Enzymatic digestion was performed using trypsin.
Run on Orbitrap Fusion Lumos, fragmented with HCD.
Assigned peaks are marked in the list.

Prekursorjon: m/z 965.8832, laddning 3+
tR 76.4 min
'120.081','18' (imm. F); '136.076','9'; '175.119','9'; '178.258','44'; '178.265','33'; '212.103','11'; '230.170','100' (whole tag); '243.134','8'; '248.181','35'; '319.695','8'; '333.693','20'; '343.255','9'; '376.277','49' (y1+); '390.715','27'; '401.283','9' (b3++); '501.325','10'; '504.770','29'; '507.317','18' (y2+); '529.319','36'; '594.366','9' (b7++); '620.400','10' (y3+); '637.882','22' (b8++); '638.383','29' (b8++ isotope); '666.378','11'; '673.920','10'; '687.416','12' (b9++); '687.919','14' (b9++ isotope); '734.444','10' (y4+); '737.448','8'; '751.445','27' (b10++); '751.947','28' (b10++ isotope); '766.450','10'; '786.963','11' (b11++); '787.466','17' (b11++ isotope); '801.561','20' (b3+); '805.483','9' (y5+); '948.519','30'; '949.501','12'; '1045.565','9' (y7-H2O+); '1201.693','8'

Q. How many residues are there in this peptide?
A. Number of residues: 20.

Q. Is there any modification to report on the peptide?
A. Yes, the peptide carries a TMT 6/10/11-plex tag on the N-terminus, a TMT 6/10/11-plex tag on K3 and a TMT 6/10/11-plex tag on K20.

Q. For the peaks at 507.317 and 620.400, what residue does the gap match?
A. The difference is 113.083, which corresponds to leucine or isoleucine (L/I), residue mass 113.084.

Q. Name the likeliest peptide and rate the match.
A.
1. [TMT6plex]-TLK[TMT6plex]PGTMSVQAFLEEANLMK[TMT6plex] - very strong, 99%

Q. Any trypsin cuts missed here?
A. No.

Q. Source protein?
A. Tyrosine-protein kinase (Lyn, A0A9J7GSH6), residues 280 to 299 (other genes whose proteins hold it: 1).

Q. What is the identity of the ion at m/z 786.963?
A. At m/z 786.963: b11++, corresponding to the first 11 residues (TLKPGTMSVQA), charge 2+.

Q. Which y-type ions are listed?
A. y1, y2, y3, y4 and y5.